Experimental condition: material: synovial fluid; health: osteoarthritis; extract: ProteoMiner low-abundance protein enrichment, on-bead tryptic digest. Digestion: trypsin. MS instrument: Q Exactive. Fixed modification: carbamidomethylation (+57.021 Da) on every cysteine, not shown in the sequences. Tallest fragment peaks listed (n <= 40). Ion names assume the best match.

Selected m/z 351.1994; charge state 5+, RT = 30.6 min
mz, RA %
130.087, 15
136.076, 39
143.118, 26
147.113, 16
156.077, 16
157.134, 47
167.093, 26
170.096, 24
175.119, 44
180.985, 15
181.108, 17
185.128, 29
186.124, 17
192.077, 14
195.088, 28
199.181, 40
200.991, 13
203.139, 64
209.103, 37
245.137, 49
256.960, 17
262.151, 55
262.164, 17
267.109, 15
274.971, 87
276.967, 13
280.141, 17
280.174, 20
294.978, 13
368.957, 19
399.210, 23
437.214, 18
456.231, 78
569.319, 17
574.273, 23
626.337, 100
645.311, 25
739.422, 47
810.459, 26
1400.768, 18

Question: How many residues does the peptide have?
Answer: A total of 17 residues.

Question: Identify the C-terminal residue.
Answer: Arginine, written R.

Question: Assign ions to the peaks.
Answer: y1 = 175.12 | y2 = 262.15 | y3 = 399.21 | y4 = 456.23 | y5 = 569.32 | y6 = 626.34 | y7 = 739.42 | y8 = 810.46 | a2 = 199.18 | int AAH = 280.14 | int HELG = 437.21

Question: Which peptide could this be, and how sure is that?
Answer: IIAAHELGHALGLGHSR
Reliability: almost certain